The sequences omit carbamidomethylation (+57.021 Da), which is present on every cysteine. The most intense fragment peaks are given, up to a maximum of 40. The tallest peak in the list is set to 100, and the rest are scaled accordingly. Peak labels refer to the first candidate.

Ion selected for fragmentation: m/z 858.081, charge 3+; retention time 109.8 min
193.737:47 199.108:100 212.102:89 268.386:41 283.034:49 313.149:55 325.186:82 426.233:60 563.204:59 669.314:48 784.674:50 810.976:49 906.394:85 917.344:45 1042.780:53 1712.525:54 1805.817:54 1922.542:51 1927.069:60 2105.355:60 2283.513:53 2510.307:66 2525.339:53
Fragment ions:
906.394: y7
199.108: b2 +TP
313.149: b3 +N
426.233: b4 +L
325.186: internal PNL
669.314: internal PFTWH
Suggested sequence: TPNLQTIPFTWHVMHSEDYQK [60%]
Neutral mass: 2571.221 Da

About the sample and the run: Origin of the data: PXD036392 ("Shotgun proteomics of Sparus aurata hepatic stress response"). Species: Sparus aurata. Label-free shotgun proteomics of gilthead seabream liver to characterise the hepatic stress response. Three separate trials (overcrowding, repeated net handling with air exposure, and hypoxia) each compared a control group with a challenged group in triplicate tanks, with two fish sampled per tank. Proteins were cut into peptides with trypsin. Instrument: Q Exactive.